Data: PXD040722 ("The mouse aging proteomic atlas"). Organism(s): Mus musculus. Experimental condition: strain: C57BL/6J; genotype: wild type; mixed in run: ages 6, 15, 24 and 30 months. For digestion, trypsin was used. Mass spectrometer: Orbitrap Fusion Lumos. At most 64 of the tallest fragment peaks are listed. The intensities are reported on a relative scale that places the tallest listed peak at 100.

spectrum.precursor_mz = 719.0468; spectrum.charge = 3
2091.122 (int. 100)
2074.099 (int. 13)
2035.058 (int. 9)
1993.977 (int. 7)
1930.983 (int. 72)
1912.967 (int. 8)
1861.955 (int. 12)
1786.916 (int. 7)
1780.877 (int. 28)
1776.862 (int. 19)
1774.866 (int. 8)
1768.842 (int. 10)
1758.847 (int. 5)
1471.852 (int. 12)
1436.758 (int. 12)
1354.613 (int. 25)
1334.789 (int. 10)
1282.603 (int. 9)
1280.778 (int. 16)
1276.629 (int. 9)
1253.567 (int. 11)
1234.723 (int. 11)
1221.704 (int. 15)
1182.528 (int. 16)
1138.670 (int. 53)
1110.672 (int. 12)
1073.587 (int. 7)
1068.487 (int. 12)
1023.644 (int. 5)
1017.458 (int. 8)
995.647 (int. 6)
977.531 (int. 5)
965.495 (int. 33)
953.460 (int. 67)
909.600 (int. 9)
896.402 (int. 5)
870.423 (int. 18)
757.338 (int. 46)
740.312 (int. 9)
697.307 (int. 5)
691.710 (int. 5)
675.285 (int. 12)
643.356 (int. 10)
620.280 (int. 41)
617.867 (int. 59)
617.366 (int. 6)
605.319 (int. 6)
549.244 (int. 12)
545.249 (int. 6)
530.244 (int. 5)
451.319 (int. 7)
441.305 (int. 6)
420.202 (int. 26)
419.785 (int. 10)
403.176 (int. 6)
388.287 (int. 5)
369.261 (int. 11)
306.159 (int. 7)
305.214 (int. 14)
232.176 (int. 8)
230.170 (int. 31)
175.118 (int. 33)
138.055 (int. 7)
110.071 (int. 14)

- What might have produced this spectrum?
  (tmtpro)-K(tmtpro)TANDM(ox)IHAENMR
How sure: 0.99
Close rivals: none in contention

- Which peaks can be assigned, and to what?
    953.460 y8-CH4SO
  1138.670 b5
  757.338 y6
  620.280 y5
  175.118 y1
  420.202 y3
  1354.613 y12-CH4SO
  870.423 y7
  1182.528 y10-CH4SO
  1221.704 b6-CH4SO
  305.214 tag ion
  110.071 immonium H
  1471.852 b8-CH4SO
  1110.672 a5
  1068.487 y9-CH4SO
  549.244 y4
  1253.567 y11-CH4SO
  369.261 b1²⁺
  1334.789 b7-CH4SO
  419.785 b2²⁺
  643.356 b6²⁺
  909.600 b3
  740.312 y6-NH3
  1017.458 y8
  306.159 y2
  403.176 y3-NH3
  995.647 a4
  1023.644 b4

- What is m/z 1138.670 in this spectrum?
  m/z 1138.670 represents b5, namely the first 5 residues (KTAND), charge 1+.

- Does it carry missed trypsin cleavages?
  The sequence shows 1: after K1.

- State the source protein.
  Moesin (Msn, P26041), residues 538 to 550.

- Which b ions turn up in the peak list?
  b1, b2, b3, b4, b5 and b6.